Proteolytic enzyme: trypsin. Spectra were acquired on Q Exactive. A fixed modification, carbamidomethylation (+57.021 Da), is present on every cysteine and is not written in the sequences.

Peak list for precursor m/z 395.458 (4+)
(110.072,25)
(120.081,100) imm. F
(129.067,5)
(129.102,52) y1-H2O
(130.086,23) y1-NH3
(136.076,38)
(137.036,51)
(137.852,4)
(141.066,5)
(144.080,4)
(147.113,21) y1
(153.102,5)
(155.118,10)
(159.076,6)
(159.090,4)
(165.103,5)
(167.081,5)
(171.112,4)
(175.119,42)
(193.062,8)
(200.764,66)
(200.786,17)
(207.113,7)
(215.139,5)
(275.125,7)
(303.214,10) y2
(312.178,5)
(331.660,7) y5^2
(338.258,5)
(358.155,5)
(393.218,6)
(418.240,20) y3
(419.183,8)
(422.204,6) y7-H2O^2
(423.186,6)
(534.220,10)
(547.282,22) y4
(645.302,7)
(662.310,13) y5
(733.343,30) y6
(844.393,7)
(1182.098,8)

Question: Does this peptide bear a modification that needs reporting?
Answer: No, nothing to report.

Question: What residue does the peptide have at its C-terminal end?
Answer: It is lysine (K).

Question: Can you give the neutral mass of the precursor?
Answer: 1577.803 Da, which is the difference m/z − 1.00728 multiplied by 4.

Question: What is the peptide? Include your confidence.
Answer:
- IKELSFQADEDRK (99%)

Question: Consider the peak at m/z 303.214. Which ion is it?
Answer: You are looking at y2 at m/z 303.214, which corresponds to the last 2 residues (RK), charge 1+.

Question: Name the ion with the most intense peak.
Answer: mz=120.081; ion=imm. F; description=the immonium ion of phenylalanine

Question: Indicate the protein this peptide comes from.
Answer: Myosin heavy chain, muscle isoform X13 (LOC409843, A0A7M7IMM0), residues 1851 to 1863.